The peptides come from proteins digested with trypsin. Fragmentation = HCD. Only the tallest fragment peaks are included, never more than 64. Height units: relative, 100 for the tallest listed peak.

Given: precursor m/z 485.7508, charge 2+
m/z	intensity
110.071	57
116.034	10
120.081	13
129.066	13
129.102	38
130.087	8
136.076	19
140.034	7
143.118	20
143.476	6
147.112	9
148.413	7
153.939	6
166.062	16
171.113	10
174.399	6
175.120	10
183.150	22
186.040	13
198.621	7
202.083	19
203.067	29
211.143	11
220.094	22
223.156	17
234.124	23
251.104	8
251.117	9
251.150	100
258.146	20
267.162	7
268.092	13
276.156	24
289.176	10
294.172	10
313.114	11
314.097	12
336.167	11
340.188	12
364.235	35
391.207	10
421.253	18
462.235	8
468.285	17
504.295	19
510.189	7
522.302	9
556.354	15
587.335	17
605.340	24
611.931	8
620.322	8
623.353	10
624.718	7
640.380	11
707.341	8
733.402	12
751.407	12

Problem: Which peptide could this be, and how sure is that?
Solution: LHLGTTQNS
Confidence: 99%

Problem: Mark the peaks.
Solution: 220.094 [y2], 251.150 [b2], 364.235 [b3], 421.253 [b4], 522.302 [b5], 623.353 [b6], 751.407 [b7], 202.083 [y2-H2O], 203.067 [y2-NH3], 504.295 [b5-H2O], 605.340 [b6-H2O], 733.402 [b7-H2O], 223.156 [a2], 143.118 [internal-LG-CO], 171.113 [internal-LG], 110.071 [imm H]

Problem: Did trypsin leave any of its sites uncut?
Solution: None present.